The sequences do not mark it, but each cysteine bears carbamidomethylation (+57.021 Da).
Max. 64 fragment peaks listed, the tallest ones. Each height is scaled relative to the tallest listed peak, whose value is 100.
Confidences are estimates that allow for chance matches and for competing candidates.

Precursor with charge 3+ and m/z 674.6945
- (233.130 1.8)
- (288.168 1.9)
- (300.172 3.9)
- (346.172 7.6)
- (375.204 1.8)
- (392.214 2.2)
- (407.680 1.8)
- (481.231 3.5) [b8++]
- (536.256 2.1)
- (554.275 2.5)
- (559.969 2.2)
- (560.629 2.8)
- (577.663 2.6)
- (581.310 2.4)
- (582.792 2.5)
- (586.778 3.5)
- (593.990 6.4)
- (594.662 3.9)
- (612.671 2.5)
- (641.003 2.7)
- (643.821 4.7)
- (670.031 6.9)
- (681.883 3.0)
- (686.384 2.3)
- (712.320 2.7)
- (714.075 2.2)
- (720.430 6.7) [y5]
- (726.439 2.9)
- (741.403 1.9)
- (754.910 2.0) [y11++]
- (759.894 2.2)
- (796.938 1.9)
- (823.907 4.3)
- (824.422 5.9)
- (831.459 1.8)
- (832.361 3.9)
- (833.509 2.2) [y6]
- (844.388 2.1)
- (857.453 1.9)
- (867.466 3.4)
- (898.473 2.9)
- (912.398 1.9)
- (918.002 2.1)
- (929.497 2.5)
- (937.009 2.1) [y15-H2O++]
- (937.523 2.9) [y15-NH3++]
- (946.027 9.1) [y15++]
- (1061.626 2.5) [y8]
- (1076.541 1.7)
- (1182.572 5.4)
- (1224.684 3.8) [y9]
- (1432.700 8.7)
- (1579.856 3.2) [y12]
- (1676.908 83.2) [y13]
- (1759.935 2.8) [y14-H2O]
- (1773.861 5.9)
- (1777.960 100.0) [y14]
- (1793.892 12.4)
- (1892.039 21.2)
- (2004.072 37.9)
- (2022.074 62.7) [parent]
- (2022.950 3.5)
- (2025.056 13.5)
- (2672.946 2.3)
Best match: MLTPAFHYDILKPYVK[+86.0368]
Estimated probability: 0.65
Alternatives: MLTPAFHYDILK[+86.0368]PYVK, 0.25
These differ only in where the modification sits.
Observed mass: 2021.062 Da

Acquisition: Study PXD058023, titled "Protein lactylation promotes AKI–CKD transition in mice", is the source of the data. Sample from Mus musculus. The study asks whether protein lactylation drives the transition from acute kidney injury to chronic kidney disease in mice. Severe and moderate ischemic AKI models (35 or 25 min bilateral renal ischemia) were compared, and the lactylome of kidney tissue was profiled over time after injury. Recorded for this sample: material: kidney. Enzymatic digestion was performed using trypsin. Source instrument: timsTOF Pro. Processing: isotope clusters collapsed and converted to charge 1; other peaks left as measured.